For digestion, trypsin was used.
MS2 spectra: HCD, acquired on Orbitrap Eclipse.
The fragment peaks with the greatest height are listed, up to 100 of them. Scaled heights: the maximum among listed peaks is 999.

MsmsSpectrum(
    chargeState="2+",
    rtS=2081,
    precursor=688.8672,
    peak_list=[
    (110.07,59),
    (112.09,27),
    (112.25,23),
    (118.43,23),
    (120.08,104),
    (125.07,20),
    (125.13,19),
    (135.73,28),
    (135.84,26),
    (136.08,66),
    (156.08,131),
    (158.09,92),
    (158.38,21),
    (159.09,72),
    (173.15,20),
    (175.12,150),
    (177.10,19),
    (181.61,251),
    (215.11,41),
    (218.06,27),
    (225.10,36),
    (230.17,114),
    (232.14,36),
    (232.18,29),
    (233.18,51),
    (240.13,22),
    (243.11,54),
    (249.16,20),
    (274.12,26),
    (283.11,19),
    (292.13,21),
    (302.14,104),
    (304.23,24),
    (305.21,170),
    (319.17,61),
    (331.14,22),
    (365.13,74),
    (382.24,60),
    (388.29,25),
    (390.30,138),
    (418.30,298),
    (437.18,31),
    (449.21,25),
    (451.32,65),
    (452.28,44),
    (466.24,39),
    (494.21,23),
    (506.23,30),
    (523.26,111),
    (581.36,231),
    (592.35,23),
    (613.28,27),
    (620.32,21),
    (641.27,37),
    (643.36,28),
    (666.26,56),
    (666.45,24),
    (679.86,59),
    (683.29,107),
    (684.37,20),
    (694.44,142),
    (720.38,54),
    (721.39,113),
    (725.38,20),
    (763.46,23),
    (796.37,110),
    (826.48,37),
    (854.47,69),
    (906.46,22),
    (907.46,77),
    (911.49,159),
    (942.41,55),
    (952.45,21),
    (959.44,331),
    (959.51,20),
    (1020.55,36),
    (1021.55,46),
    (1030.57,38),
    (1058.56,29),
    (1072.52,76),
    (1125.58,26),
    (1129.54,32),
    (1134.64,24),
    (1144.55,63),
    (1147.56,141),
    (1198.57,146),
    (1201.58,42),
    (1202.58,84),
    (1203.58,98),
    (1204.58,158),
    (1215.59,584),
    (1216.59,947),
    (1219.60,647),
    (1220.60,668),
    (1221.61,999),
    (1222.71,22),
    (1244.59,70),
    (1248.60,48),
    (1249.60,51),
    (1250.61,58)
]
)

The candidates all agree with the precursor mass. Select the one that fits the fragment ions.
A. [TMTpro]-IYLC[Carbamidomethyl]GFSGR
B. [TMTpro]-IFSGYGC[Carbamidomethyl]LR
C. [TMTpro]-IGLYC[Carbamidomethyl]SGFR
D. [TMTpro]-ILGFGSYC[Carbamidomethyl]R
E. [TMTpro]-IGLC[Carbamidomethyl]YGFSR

Answer: A

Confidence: very strong, 99%
Fragment matches:
| m/z | ion |
|---|---|
| 175.12 | y1 |
| 232.14 | y2 |
| 319.17 | y3 |
| 466.24 | y4 |
| 523.26 | y5 |
| 683.29 | y6 |
| 796.37 | y7 |
| 959.44 | y8 |
| 418.30 | b1 |
| 581.36 | b2 |
| 694.44 | b3 |
| 854.47 | b4 |
| 911.49 | b5 |
| 1058.56 | b6 |
| 158.09 | y1-NH3 |
| 215.11 | y2-NH3 |
| 302.14 | y3-NH3 |
| 449.21 | y4-NH3 |
| 506.23 | y5-NH3 |
| 666.26 | y6-NH3 |
| 942.41 | y8-NH3 |
| 390.30 | a1 |
| 666.45 | a3 |
| 826.48 | a4 |
| 1030.57 | a6 |
| 679.86 | p-H2O(2+) |
| 292.13 | internal GFS |
| 331.14 | internal LC[Carbamidomethyl]G |
| 365.13 | internal C[Carbamidomethyl]GF |
| 437.18 | internal YLC[Carbamidomethyl] |
| 494.21 | internal YLC[Carbamidomethyl]G |
| 112.09 | R-NH3 immonium |
| 120.08 | F immonium |
| 136.08 | Y immonium |
| 305.21 | intact tag |